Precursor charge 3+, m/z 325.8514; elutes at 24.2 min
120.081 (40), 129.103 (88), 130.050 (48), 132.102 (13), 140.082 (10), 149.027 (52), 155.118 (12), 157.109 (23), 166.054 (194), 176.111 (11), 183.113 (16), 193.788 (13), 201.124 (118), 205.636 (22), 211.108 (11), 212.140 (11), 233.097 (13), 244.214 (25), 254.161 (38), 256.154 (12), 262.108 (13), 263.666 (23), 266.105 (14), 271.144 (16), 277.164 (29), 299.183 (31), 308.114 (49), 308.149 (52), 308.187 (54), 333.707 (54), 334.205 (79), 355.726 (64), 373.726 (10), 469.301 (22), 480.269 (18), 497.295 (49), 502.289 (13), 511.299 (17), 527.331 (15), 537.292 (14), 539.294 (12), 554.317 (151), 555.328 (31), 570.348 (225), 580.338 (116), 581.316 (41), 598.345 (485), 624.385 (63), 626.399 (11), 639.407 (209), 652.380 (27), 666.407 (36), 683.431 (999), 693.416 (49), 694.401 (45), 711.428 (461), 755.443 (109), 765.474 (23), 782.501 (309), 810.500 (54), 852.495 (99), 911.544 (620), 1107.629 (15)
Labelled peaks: y1 = 166.054 | b2 = 254.161 | b3(2+) = 205.636 | b4 = 497.295 | b5 = 598.345 | b6 = 711.428 | b7 = 810.500 | y2-CH4SO = 201.124 | y5-CH4SO = 502.289 | y7-CH4SO = 755.443 | b4-NH3 = 480.269 | b5-H2O = 580.338 | b5-NH3 = 581.316 | b6-H2O = 693.416 | b6-NH3 = 694.401 | a4 = 469.301 | a5 = 570.348 | a6 = 683.431 | a7 = 782.501 | internal-PRSTL = 555.328
Matches: {"RPRSTLVM[+15.9949]": "high"}
Chemical formula: C40H74N14O12S | Theoretical neutral mass: 974.5331 Da | Bonds covered: 6 of 7 | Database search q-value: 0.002 | Organism: Homo sapiens | Order taken from the database: R1-P2

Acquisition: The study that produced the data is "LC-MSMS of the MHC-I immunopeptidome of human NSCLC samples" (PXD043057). Derived from Homo sapiens. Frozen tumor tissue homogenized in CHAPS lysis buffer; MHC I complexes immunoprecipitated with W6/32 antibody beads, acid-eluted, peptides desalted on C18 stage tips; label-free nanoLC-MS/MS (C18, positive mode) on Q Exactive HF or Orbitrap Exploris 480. Sample conditions: material: lung tumor tissue; clinical group: non-small cell lung carcinoma; extract: MHC class I immunoprecipitation (W6/32), eluted peptides. Proteolytic digestion was not part of the sample preparation.